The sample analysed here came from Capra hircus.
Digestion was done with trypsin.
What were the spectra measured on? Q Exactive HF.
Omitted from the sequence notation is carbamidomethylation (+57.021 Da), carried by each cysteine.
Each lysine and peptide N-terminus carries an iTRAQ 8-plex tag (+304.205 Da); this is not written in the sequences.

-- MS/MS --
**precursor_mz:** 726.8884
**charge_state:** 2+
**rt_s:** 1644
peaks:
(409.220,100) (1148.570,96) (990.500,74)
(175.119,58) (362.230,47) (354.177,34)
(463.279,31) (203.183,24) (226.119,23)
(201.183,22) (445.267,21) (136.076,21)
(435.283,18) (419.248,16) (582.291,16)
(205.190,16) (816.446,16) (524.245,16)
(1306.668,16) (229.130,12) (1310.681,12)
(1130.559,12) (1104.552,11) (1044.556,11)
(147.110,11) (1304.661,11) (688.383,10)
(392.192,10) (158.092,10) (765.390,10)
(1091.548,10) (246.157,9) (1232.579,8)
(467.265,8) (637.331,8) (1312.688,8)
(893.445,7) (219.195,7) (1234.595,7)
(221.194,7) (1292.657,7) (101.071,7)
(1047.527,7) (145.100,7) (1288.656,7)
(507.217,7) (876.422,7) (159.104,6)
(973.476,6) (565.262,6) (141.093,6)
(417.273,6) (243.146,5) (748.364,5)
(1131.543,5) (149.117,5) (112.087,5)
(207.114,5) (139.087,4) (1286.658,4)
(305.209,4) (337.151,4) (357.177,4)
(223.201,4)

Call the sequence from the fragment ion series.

With a charge of 2+, the precursor at m/z 726.8884 amounts to 1451.762 Da as a neutral molecule.

Start at 19.018 (water plus a proton) and follow the y series from the C-terminus:
y1 175.119: +156.101 = R
y2 246.157: +71.038 = A
y3 409.220: +163.063 = Y
y4 524.245: +115.025 = D
y5 637.331: +113.086 = L/I
y6 765.390: +128.059 = Q
y7 893.445: +128.055 = Q
y8 990.500: +97.055 = P
y9 1091.548: +101.048 = T
Step from the final y ion to the whole peptide (MH+): 361.22 = G with the terminal +304.21

With a proton (1.007) as the starting point, the b ladder from the N-terminus reads:
b1 362.230: +361.223 = G with the terminal +304.21
b2 463.279: +101.049 = T
b4 688.383: +225.104 = perhaps P + Q (order unknown)
b5 816.446: +128.063 = Q
b7 1044.556: +228.110 = perhaps D + L/I, or E + V, or M + P (order unknown)
From the final b ion to the full peptide (MH+, water subtracted): 390.20 = a stretch of undetermined residues

Match = GTPQQIDYAR, mass (calc.) = 1451.768 Da. The ladders do not distinguish L from I.

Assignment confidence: confident, 99%
Labelled peaks: y3 (409.220), y8 (990.500), y1 (175.119), b1 (362.230), int(PQQ) (354.177), b2 (463.279), int(PQ) (226.119), b2-18 (445.267), imm Y (136.076), a2 (435.283), int(PQQID) (582.291), b5 (816.446), y4 (524.245), y2-17 (229.130), b7 (1044.556), b4 (688.383), y3-17 (392.192), y1-17 (158.092), y6 (765.390), y9 (1091.548), y2 (246.157), y5 (637.331), y7 (893.445), imm Q (101.071), y4-17 (507.217), y7-17 (876.422), y8-17 (973.476), y6-17 (748.364), imm R-17 (112.087), int(QID) (357.177)